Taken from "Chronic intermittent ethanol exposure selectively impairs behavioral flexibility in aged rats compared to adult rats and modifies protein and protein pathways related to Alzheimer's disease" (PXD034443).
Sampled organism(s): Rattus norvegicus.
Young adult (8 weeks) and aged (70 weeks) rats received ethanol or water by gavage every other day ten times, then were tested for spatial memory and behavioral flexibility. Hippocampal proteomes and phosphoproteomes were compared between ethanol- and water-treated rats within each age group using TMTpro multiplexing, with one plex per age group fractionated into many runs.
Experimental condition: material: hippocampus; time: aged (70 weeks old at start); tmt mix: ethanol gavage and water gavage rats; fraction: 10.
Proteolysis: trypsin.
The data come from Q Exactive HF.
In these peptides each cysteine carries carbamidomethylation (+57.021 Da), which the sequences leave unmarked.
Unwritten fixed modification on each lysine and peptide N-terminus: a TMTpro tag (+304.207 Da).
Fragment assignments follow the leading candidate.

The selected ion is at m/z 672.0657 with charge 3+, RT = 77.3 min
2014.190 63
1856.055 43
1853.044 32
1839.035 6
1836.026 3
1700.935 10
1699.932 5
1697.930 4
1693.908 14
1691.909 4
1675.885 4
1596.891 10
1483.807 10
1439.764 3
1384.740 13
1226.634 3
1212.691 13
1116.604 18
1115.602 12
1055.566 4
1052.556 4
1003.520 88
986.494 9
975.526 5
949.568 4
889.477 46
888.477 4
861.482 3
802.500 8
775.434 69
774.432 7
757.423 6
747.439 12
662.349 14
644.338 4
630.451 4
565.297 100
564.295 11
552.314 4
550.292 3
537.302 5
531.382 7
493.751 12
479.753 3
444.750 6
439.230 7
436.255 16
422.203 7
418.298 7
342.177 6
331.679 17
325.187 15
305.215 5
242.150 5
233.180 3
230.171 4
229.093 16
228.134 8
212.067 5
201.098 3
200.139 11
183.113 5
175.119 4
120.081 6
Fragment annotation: 175.119 y1; 1212.691 y7; 1384.740 y9; 1483.807 y10; 1596.891 y11; 418.298 b1; 531.382 b2; 630.451 b3; 802.500 b5; 949.568 b6; 2014.190 precursor; 120.081 immonium F; 305.215 intact tag
First choice: LLVGDFIEESKR
Match confidence: fairly confident, 90%
Close rivals: none
Mods: only the fixed ones
Calculated monoisotopic mass: 2013.1756 Da
Cleavages seen: 6 of 11
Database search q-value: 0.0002